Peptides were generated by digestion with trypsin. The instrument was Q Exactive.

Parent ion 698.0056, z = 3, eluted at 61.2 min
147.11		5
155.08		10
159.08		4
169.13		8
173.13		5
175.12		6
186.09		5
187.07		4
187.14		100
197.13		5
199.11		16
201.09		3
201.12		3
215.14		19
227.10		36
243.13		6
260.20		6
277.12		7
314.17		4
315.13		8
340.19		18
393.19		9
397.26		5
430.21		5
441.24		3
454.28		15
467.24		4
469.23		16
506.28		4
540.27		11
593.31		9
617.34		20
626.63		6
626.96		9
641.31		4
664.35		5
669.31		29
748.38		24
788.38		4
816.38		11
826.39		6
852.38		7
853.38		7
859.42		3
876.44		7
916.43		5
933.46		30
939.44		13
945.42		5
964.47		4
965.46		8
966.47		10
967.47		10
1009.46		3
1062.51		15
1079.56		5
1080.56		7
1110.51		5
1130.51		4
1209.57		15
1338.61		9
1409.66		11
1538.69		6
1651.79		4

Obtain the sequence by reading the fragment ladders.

Precursor neutral mass is 2090.995 Da (m/z 698.0056, charge state 3+).

For the y series, read from the C-terminus and start from water plus a proton (19.018):
y1 147.11: +128.09 = K
y2 260.20: +113.09 = L/I
y3 397.26: +137.06 = H
y4 454.28: +57.02 = G
y5 617.34: +163.06 = Y
y6 748.38: +131.04 = M
y7 876.44: +128.06 = Q
y8 933.46: +57.02 = G
y9 1062.51: +129.05 = E
y10 1209.57: +147.06 = F
y11 1338.61: +129.04 = E
y12 1409.66: +71.05 = A
y13 1538.69: +129.03 = E
y14 1651.79: +113.10 = L/I
Whole peptide (MH+) minus the last y ion: 440.21 = a gap (residues unknown)

b ions, from the N-terminus, starting at a proton (1.007):
b2 215.14: +214.13 = a gap, perhaps L/I + T
b4 441.24: +226.10 = a gap, perhaps E + P

From these steps alone: [214.13 Da][226.10 Da]LEAEFEGQMYGHLK. Each L may be isoleucine.

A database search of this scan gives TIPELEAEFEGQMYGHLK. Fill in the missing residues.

TI accounts for the 214.13 gap (calc. 214.132).
PE accounts for the 226.10 gap (calc. 226.095).
The peptide's calculated mass is 2090.998 Da.

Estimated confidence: 0.99
What each peak is:
187.14,a2
227.10,internal PE
933.46,y8
669.31,internal PELEAE
748.38,y6
617.34,y5
215.14,b2
340.19,internal IPE
199.11,internal PE-CO
469.23,internal PELE
454.28,y4
1209.57,y10
1062.51,y9
939.44,y16 2+
1409.66,y12
540.27,internal PELEA
1338.61,y11
626.96,y16 3+ isotope
315.13,internal EGQ
876.44,y7
277.12,internal EF
260.20,y2
1538.69,y13
626.63,y16 3+
243.13,internal EL
826.39,y14 2+
186.09,internal GQ
430.21,y7-NH3 2+
197.13,b2-H2O
397.26,y3
147.11,y1
187.07,internal EG
467.24,y8 2+
1651.79,y14
159.08,internal EG-CO
314.17,internal LEA
859.42,y7-NH3
441.24,b4
201.09,internal EA